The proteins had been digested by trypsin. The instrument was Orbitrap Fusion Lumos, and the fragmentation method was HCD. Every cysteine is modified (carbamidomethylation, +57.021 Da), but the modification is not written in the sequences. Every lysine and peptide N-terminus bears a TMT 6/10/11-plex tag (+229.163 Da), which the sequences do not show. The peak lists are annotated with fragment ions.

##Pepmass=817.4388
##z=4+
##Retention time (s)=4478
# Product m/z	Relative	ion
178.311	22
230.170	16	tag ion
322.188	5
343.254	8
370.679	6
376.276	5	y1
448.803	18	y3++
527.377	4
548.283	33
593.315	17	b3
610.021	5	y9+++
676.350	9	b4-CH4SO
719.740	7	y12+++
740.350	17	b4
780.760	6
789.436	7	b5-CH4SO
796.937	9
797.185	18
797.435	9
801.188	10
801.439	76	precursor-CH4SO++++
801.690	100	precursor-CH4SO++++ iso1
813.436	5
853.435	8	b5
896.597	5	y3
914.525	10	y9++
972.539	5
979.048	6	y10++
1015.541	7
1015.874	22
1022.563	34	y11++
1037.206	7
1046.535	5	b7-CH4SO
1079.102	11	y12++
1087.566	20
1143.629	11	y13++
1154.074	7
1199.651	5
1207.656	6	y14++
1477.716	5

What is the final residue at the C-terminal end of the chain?
Lysine (K).

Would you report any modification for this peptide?
Yes, the peptide bears oxidation on M4.

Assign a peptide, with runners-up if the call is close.
TFDM[Oxidation]IQEISESENKEDYKK
Probability correct: 99%
Lower-ranked matches: none
Further peaks fit a co-eluting peptide: IIAVCADDPEFR/2 at m/z 817.93, with 322.188 is y2; 527.377 is b3; 548.283 is y4; 972.539 is b7; 1087.566 is b8